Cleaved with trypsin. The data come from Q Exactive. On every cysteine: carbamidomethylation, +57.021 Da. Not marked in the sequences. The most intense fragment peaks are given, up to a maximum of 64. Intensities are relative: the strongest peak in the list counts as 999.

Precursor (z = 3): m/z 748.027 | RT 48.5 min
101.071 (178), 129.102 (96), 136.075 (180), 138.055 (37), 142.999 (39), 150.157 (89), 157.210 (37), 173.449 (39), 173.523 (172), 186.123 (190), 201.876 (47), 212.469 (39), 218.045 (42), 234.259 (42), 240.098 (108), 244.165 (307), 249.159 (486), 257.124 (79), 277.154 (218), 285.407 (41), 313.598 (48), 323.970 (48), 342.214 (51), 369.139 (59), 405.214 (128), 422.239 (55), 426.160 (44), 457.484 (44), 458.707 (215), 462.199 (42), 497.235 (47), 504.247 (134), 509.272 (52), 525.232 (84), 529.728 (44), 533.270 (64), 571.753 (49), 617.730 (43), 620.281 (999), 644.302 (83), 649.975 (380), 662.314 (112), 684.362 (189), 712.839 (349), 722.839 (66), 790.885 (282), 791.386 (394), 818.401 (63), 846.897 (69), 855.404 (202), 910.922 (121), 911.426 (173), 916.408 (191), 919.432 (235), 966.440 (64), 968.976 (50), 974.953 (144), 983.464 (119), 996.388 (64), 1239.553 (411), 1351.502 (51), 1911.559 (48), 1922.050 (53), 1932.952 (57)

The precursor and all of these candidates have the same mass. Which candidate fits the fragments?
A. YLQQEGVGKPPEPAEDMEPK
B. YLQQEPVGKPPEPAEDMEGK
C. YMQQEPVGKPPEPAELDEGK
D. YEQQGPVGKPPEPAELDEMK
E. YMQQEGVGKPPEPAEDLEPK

YLQQEGVGKPPEPAEDMEPK, candidate A. How many b and y ions does each candidate match? 17 for A, 8 for B, 0 for C, 0 for D and 1 for E.

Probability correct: 99%
Labelled peaks: {"y11^2+": 620.281, "a2": 249.159, "y11": 1239.553, "y15^2+ iso1": 791.386, "y13^2+": 712.839, "y2": 244.165, "y15^2+": 790.885, "y17^2+": 919.432, "b2": 277.154, "y8^2+": 458.707, "y16^2+": 855.404, "y8": 916.408, "int. GK": 186.123, "immonium Y": 136.075, "immonium Q": 101.071, "y17-NH3^2+ iso1": 911.426, "y18-NH3^2+": 974.953, "y4": 504.247, "b3": 405.214, "y17-NH3^2+": 910.922, "y18^2+": 983.464, "b5": 662.314, "y1-H2O": 129.102, "b5-H2O": 644.302, "int. QQ": 257.124, "y16-NH3^2+": 846.897, "b4": 533.270, "b7": 818.401, "int. GVGK": 342.214, "y10^2+": 571.753}